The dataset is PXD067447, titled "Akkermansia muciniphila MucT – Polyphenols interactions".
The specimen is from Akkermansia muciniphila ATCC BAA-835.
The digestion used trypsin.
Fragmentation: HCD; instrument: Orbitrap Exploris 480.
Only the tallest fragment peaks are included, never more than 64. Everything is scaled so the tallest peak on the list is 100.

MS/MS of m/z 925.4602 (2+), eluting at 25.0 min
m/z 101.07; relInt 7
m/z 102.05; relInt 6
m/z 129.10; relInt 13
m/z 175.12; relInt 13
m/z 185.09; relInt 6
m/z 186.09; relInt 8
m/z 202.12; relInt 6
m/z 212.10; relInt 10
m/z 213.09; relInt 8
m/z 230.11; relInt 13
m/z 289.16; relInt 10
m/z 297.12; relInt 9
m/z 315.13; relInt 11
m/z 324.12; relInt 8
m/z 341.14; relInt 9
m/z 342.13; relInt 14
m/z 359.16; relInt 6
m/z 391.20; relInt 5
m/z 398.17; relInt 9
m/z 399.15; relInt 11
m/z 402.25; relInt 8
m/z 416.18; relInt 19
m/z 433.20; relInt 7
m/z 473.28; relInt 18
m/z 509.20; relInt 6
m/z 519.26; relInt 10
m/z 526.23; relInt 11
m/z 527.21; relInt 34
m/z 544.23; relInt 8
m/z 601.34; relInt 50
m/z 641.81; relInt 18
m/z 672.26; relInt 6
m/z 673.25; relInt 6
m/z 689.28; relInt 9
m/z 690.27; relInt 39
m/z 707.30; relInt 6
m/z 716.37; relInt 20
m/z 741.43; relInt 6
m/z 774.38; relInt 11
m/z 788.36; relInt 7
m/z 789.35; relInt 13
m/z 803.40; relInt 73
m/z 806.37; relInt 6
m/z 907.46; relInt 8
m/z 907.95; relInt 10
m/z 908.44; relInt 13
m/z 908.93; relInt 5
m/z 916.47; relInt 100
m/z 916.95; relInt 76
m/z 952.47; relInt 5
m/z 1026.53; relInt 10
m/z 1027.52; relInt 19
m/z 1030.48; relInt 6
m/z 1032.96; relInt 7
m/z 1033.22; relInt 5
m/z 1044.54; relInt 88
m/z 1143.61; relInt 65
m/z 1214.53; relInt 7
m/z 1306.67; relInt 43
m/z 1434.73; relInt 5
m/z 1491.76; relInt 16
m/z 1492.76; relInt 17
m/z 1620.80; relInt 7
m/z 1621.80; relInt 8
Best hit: QTEGQYVQLSDGAALNR
ID confidence: confident
Lower-ranked matches: nothing close
Modifications: none | Error: +5.0 ppm | Explained intensity: 70% | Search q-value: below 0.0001 | Protein match: von Willebrand factor type A (Amuc_1777, B2UMN9)
Marked peaks:
101.07 a1
102.05 imm E
175.12 y1
186.09 int. GQ
202.12 a2
212.10 b2-18
213.09 b2-17
230.11 b2
289.16 y2
297.12 int. EGQ-18
315.13 int. EGQ
341.14 b3-18
342.13 b3-17
359.16 b3
391.20 int. QYV
398.17 b4-18
399.15 b4-17
402.25 y3
416.18 b4
473.28 y4
519.26 int. QYVQ
526.23 b5-18
527.21 b5-17
601.34 y6
689.28 b6-18
690.27 b6-17
707.30 b6
716.37 y7
788.36 b7-18
789.35 b7-17
803.40 y8
806.37 b7
1026.53 y10-18
1027.52 y10-17
1030.48 b9-17
1044.54 y10
1143.61 y11
1306.67 y12
1434.73 y13
1491.76 y14
1492.76 y14+i
1620.80 y15
1621.80 y15+i